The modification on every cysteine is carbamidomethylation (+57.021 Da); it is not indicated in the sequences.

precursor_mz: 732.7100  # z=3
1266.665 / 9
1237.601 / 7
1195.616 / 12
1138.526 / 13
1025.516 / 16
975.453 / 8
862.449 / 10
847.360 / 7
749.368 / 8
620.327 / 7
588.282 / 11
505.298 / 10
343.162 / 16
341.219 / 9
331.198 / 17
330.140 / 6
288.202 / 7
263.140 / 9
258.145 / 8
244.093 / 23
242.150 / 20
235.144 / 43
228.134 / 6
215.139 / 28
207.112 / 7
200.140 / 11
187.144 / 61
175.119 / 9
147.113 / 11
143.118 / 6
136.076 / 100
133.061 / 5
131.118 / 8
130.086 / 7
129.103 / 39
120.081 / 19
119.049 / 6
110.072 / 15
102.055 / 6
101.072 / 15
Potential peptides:
  YVDQVLQLVYKDGSPCPSK (fairly high, 90%)
Calculated mass: 2195.0933 Da; Precursor error: +6.8 ppm; Backbone bonds with an ion: 8 of 18; Protein match: Cation-independent mannose-6-phosphate receptor (IGF2R, P11717); Residues: 1583-1601; Taxon: Homo sapiens; Observed mass: 2195.108 Da; Order not shown by the fragments: Y1-V2, D3-L8, D12-S14, P15-C16, P17-S18
Ions assigned: {"147.113": "y(1)", "331.198": "y(3)", "588.282": "y(5)", "847.360": "y(8)", "975.453": "y(9)", "1138.526": "y(10)", "1237.601": "y(11)", "263.140": "b(2)", "1025.516": "b(18)++", "129.103": "y(1)-H2O", "130.086": "y(1)-NH3", "235.144": "a(2)", "341.219": "int(QVL)", "343.162": "int(VDQ)", "101.072": "imm. Q", "136.076": "imm. Y"}

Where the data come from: Taxonomy: Homo sapiens. Sample conditions: material: peripheral blood mononuclear cells; treatment: untreated control; extract: cytoplasmic proteins; method: LC-MS/MS, Q Exactive. The peptides result from digestion with trypsin. MS2 fragmentation method: HCD.